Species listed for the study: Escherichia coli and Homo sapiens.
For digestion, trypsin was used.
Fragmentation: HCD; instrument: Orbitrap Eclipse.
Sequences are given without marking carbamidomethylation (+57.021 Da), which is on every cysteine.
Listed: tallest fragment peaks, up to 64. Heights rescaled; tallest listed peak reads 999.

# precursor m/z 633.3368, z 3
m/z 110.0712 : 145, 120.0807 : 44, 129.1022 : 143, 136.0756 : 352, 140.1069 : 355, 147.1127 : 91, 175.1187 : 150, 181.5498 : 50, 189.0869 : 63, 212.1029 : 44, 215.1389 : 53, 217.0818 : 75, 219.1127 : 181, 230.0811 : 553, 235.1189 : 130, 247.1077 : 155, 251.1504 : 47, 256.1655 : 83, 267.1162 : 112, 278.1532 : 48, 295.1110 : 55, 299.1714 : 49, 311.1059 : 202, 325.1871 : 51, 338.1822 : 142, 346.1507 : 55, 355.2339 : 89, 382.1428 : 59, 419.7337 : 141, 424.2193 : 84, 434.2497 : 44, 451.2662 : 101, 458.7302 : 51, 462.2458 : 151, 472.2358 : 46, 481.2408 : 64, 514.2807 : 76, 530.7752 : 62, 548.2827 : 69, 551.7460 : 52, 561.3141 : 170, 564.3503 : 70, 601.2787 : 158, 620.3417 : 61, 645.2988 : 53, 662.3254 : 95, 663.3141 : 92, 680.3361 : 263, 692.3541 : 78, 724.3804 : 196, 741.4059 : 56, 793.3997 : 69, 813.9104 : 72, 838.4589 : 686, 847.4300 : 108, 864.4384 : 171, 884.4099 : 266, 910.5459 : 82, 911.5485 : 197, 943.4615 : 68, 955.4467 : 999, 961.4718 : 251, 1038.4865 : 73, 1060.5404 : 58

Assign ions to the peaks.
| m/z | ion |
|---|---|
| 838.4589 | y7 |
| 961.4718 | b8 |
| 724.3804 | y6-NH3 |
| 561.3141 | int PNLHV |
| 462.2458 | int PNLH |
| 110.0712 | immonium H |
| 129.1022 | y1-H2O |
| 419.7337 | y7^2 |
| 235.1189 | b2 |
| 847.4300 | b7 |
| 663.3141 | b6 |
| 147.1127 | y1 |
| 424.2193 | b7^2 |
| 692.3541 | int PNLHVM |
| 514.2807 | y4 |
| 548.2827 | b5 |
| 943.4615 | b8-H2O |
| 481.2408 | b8^2 |
| 530.7752 | b9^2 |
| 1060.5404 | b9 |
| 741.4059 | y6 |
| 346.1507 | b3-H2O |
| 645.2988 | b6-H2O |
| 325.1871 | int PNL |
| 278.1532 | y2 |
| 472.2358 | b8-H2O^2 |

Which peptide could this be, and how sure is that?
HPELADK[+56.0262]NVPNLHVMK (0.90)

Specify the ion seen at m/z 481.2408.
Assignment for m/z 481.2408: b8^2, i.e. the first 8 residues (HPELADKN), charge 2+.